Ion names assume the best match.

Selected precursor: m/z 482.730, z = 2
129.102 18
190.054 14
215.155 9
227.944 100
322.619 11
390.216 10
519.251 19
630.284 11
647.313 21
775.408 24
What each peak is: 190.054 -> b1, 390.216 -> y4, 519.251 -> y5, 630.284 -> y6-NH3, 647.313 -> y6, 775.408 -> y7
What it could be:
  [+42.0106]-M[+15.9949]KQEGSAR (0.99)
Elemental formula: C37H65N13O15S
Calculated mass: 963.4444 Da
Precursor neutral mass: 963.445 Da

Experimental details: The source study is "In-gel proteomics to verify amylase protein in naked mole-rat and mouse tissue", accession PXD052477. Species in the dataset: Mus musculus and Heterocephalus glaber. Sample details: extract: in-gel tryptic digest. Proteins were subjected to digestion with trypsin. Instrument = Orbitrap Exploris 480; fragmentation = HCD.